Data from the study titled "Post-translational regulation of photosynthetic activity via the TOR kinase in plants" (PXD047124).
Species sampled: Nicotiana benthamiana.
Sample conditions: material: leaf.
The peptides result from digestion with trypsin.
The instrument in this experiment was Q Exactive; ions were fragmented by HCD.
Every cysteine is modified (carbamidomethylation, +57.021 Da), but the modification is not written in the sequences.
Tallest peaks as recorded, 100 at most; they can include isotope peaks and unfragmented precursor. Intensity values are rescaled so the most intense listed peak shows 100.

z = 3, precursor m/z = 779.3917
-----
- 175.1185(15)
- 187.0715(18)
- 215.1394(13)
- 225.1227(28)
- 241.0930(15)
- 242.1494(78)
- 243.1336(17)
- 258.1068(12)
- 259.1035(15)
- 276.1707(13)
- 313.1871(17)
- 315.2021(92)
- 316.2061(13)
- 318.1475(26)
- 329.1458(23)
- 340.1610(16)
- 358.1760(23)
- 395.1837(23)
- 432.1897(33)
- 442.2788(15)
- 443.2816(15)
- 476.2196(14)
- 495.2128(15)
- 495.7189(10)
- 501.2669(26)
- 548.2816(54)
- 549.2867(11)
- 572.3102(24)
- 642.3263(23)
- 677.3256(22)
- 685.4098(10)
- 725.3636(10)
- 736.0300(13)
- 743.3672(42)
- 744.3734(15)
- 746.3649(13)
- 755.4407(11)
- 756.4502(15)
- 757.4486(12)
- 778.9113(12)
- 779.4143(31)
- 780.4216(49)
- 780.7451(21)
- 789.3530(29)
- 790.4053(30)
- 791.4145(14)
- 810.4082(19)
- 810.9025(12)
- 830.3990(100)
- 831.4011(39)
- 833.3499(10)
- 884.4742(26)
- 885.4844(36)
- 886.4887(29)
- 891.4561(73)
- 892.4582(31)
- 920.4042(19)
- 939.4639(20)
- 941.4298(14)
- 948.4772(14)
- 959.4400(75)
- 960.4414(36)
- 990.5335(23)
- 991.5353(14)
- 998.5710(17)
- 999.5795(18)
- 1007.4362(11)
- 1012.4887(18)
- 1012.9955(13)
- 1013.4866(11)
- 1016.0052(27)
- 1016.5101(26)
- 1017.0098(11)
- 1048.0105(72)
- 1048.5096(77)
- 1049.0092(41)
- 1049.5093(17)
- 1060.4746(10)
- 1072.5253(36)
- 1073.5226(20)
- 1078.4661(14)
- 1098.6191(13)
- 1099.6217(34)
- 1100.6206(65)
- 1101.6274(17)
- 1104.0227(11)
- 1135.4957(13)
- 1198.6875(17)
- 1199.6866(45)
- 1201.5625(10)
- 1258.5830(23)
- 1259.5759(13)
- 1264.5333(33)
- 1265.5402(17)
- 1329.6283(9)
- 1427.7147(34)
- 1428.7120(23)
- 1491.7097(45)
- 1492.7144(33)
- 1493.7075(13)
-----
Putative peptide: LQAEQFKPM[Oxidation]EQVTLEPFER (prob. 99%)
Modifications: oxidation on M9
Elemental formula: C104H162N26O33S
Calculated mass: 2335.1518 Da
Explained intensity: 38%
Backbone bonds with an ion: 10 of 18
Measured neutral mass: 2335.153 Da
Labelled peaks:
  175.1185 y1+
  225.1227 b2-NH3+
  242.1494 b2+
  313.1871 b3+
  329.1458 int(QAE)
  548.2816 y4+
  549.2867 y4+ iso1
  677.3256 y5+
  746.3649 y12++
  790.4053 y6+
  791.4145 y6+ iso1
  810.4082 y13++
  810.9025 y13++ iso1
  891.4561 y7+
  892.4582 y7+ iso1
  939.4639 y15-NH3++
  990.5335 y8+
  991.5353 y8+ iso1
  1012.4887 y16++
  1012.9955 y16++ iso1
  1016.0052 y17-CH4SO++
  1016.5101 y17-CH4SO++ iso1
  1017.0098 y17-CH4SO++ iso2
  1048.0105 y17++
  1048.5096 y17++ iso1
  1049.0092 y17++ iso2
  1049.5093 y17++ iso3
  1201.5625 b10-NH3+
  1427.7147 y12-CH4SO+
  1428.7120 y12-CH4SO+ iso1
  1491.7097 y12+
  1492.7144 y12+ iso1
  1493.7075 y12+ iso2
Looks chimeric with: M[Oxidation]GINPIM[Oxidation]MSAGELESGNAGEPAK (3+), giving y3+ 315.2021, b3+ 318.1475, b4+ 432.1897, y5+ 501.2669, b6+ 642.3263, y8+ 743.3672, y9+ 830.3990, b8+ 920.4042, y10+ 959.4400, b9+ 1007.4362, y11+ 1072.5253, b10+ 1078.4661, b11+ 1135.4957, y13+ 1258.5830, b12+ 1264.5333, y14+ 1329.6283